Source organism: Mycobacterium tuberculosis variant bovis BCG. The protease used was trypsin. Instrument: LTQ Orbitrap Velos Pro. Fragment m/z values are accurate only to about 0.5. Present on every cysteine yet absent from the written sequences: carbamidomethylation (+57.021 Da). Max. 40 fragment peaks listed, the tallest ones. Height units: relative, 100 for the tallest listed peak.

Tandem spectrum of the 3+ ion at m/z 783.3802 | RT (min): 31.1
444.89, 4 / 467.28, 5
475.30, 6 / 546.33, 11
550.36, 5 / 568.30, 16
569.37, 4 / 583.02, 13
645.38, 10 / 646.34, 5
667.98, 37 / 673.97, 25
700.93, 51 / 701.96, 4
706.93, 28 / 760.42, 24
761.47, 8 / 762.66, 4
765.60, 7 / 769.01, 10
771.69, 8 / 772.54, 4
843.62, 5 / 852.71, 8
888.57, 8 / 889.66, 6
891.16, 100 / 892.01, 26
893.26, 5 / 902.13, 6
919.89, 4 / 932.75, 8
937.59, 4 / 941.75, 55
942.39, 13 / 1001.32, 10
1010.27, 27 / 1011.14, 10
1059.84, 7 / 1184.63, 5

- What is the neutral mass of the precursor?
  2347.119 Da, which is the difference m/z − 1.00728 multiplied by 3.

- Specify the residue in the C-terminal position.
  It is arginine (R).

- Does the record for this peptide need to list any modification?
  No reportable modification.

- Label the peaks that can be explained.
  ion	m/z
y_4	475.30
y_5 +A	546.33
y_6 +V	645.38
y_7 +D	760.42
y_8 +K	888.57
y_8^2+	444.89
y_10^2+ +FE	583.02
y_13^2+ +EQD	769.01
y_15^2+ +PF	891.16
y_16^2+ +T	941.75
y_17^2+ +H	1010.27
y_17^3+	673.97
y_18^2+ +V	1059.84
y_18^3+	706.93
b_4	467.28
b_5 +T	568.30
b_10	1184.63
b_15^2+	902.13
b_16^2+ +A	937.59
y_18-18^3+	700.93
b_5-18	550.36
b_5 13C	569.37
y_6 13C	646.34
y_7 13C	761.47

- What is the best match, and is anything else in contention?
  1. TEVHTPFEQDFEKDVAATQR	high, 99%

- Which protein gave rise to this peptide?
  Putative isocitrate lyase subunit A (aceAa, O07718), residues 8 to 27.

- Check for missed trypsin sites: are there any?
  1 (after K13).

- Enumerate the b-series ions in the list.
  b4, b5, b10, b15 and b16.